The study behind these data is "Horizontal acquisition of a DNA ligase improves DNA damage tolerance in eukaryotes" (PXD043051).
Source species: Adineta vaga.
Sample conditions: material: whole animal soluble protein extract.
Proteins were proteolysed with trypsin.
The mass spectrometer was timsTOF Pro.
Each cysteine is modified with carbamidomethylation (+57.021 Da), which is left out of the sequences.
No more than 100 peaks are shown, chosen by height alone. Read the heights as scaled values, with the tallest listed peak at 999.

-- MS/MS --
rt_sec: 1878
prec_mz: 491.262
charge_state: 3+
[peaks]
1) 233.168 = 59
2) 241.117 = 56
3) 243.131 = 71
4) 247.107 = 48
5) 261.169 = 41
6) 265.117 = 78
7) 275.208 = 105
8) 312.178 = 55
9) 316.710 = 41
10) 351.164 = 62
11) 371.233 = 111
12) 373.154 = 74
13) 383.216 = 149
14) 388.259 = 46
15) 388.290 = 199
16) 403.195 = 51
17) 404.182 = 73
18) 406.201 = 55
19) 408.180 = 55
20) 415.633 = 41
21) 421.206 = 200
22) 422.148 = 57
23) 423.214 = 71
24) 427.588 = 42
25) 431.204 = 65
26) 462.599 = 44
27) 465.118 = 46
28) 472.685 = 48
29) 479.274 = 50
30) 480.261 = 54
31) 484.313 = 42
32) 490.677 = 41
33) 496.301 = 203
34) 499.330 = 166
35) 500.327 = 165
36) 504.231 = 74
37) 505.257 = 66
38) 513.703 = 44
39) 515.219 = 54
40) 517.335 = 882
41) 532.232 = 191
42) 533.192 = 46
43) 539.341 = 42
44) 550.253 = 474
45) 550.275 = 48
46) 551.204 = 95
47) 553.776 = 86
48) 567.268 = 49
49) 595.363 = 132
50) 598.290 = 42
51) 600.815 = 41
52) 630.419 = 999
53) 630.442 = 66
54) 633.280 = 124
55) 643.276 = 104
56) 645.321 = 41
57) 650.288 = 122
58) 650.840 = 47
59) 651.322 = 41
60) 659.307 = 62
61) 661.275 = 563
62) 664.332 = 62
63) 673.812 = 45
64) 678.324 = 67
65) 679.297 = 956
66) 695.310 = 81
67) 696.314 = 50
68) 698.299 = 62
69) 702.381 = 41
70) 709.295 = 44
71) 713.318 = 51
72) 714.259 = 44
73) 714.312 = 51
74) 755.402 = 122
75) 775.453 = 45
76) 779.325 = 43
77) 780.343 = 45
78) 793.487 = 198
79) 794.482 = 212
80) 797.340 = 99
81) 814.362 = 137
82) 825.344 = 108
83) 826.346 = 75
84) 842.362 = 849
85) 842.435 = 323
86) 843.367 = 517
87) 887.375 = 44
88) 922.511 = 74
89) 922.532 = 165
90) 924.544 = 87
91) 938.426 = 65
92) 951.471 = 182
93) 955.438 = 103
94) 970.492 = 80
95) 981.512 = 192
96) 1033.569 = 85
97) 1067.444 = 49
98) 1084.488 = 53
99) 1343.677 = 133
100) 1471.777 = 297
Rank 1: KEYEEYLELKK
Assignment confidence: 99%
Monoisotopic mass: 1470.7606 Da | Matched intensity: 59% | Bonds covered: 8 of 10
Fragment annotation: 241.12 [b2-NH3+], 275.21 [y2+], 371.23 [int. ELK], 388.29 [y3+], 403.20 [b3-H2O+], 404.18 [b3-NH3+], 406.20 [int. EYL], 421.21 [b3+], 484.31 [int. LELK], 499.33 [y4-H2O+], 517.34 [y4+], 550.25 [b4+], 630.42 [y5+], 661.28 [b5-H2O+], 679.30 [b5+], 793.49 [y6+], 814.36 [a6+], 825.34 [b6-NH3+], 826.35 [b6-NH3+ iso1], 842.36 [b6+], 843.37 [b6+ iso1], 922.53 [y7+], 938.43 [b7-NH3+], 955.44 [b7+], 1033.57 [y8-H2O+], 1067.44 [b8-NH3+], 1084.49 [b8+], 1343.68 [y10+], 1471.78 [p+]